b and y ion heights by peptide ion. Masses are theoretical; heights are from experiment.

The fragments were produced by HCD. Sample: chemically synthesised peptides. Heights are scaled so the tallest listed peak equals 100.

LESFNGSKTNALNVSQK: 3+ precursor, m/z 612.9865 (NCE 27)
147.113 ... 2 (y1)
243.134 ... 29 (b2)
275.171 ... 1 (y2)
330.166 ... 5 (b3)
362.203 ... 6 (y3)
461.272 ... 2 (y4)
551.814 ... 1 (y10(2+))
575.315 ... 9 (y5)
595.330 ... 2 (y11(2+))
623.841 ... 11 (y12(2+))
680.863 ... 21 (y13(2+))
688.399 ... 5 (y6)
754.397 ... 13 (y14(2+))
759.436 ... 3 (y7)
797.913 ... 100 (y15(2+))
862.434 ... 20 (y16(2+))
863.426 ... 8 (b8)
873.479 ... 3 (y8)
974.527 ... 4 (y9)

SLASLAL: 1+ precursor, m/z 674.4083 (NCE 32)
132.102 ... 4 (y1)
201.123 ... 100 (b2)
203.139 ... 33 (y2)
272.160 ... 99 (b3)
316.223 ... 8 (y3)
359.193 ... 60 (b4)
403.255 ... 3 (y4)
472.277 ... 23 (b5)
474.292 ... 3 (y5)
543.314 ... 13 (b6)

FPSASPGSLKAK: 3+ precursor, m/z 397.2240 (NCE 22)
147.113 ... 2 (y1)
218.150 ... 2 (y2)
245.128 ... 20 (b2)
273.684 ... 4 (y5(2+))
346.245 ... 7 (y3)
350.721 ... 40 (y7(2+))
394.237 ... 31 (y8(2+))
403.198 ... 2 (b4)
429.756 ... 7 (y9(2+))
459.329 ... 7 (y4)
473.272 ... 62 (y10(2+))
490.230 ... 13 (b5)
521.798 ... 100 (y11(2+))
546.361 ... 11 (y5)
603.382 ... 16 (y6)
644.304 ... 2 (b7)
700.435 ... 27 (y7)
787.467 ... 9 (y8)
858.504 ... 4 (y9)
945.536 ... 4 (y10)

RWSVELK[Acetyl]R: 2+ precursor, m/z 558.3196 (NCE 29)
175.119 ... 90 (y1)
343.188 ... 5 (b2)
458.309 ... 52 (y3)
471.264 ... 10 (b7(2+))
529.288 ... 23 (b4)
587.351 ... 20 (y4)
658.331 ... 71 (b5)
686.420 ... 15 (y5)
771.415 ... 52 (b6)
773.452 ... 43 (y6)
941.520 ... 82 (b7)
959.531 ... 100 (y7)

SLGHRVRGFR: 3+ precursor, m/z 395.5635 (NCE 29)
175.119 ... 7 (y1)
201.123 ... 3 (b2)
258.145 ... 1 (b3)
268.159 ... 11 (y4(2+))
322.187 ... 1 (y2)
379.209 ... 5 (y3)
395.204 ... 100 (b4)
492.784 ... 29 (y8(2+))

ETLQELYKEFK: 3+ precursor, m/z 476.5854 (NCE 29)
147.113 ... 53 (y1)
294.181 ... 98 (y2)
414.237 ... 38 (y6(2+))
423.224 ... 24 (y3)
478.758 ... 82 (y7(2+))
542.787 ... 100 (y8(2+))
551.319 ... 31 (y4)
599.329 ... 98 (y9(2+))
649.853 ... 7 (y10(2+))
714.382 ... 63 (y5)
827.466 ... 43 (y6)
956.509 ... 54 (y7)
1084.567 ... 9 (y8)

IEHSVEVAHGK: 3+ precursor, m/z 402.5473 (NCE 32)
147.113 ... 64 (y1)
171.100 ... 9 (y3(2+))
204.134 ... 51 (y2)
206.619 ... 10 (y4(2+))
243.134 ... 32 (b2)
256.153 ... 4 (y5(2+))
283.650 ... 2 (b5(2+))
341.193 ... 100 (y3)
348.172 ... 2 (b6(2+))
380.193 ... 31 (b3)
412.230 ... 65 (y4)
467.225 ... 23 (b4)
482.254 ... 20 (y9(2+))
511.299 ... 32 (y5)
566.293 ... 10 (b5)
640.341 ... 31 (y6)
695.336 ... 18 (b6)
739.410 ... 10 (y7)
794.404 ... 3 (b7)
826.442 ... 28 (y8)

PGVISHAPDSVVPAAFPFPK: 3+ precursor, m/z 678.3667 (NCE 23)
244.166 ... 3 (y2)
254.150 ... 1 (b3)
437.745 ... 65 (y8(2+))
481.241 ... 11 (b10(2+))
487.279 ... 7 (y9(2+))
488.287 ... 5 (y4)
530.775 ... 45 (b11(2+))
580.309 ... 36 (b12(2+))
591.325 ... 1 (b6)
628.835 ... 1 (b13(2+))
635.355 ... 3 (y5)
662.362 ... 5 (b7)
664.354 ... 2 (b14(2+))
686.369 ... 2 (y13(2+))
699.872 ... 1 (b15(2+))
706.392 ... 5 (y6)
777.429 ... 5 (y7)
874.482 ... 100 (y8)
890.475 ... 1 (y17(2+))
961.474 ... 5 (b10)
973.551 ... 6 (y9)
1060.542 ... 23 (b11)
1159.611 ... 22 (b12)

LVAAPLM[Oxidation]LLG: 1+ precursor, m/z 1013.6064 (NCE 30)
189.123 ... 2 (y2)
213.160 ... 21 (b2)
284.197 ... 47 (b3)
355.234 ... 23 (b4)
449.243 ... 20 (y4)
452.287 ... 14 (b5)
562.327 ... 3 (y5)
565.371 ... 14 (b6)
659.380 ... 100 (y6)
712.406 ... 26 (b7)
730.417 ... 26 (y7)
801.454 ... 3 (y8)
825.490 ... 22 (b8)
938.574 ... 4 (b9)

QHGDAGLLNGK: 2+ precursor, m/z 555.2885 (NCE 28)
147.113 ... 39 (y1)
204.134 ... 27 (y2)
266.125 ... 18 (b2)
318.177 ... 38 (y3)
323.146 ... 5 (b3)
431.261 ... 17 (y4)
491.259 ... 45 (y10(2+))
601.367 ... 27 (y6)
672.404 ... 30 (y7)
679.316 ... 4 (b7)
787.431 ... 14 (y8)
792.400 ... 6 (b8)
844.452 ... 100 (y9)
963.464 ... 6 (b10)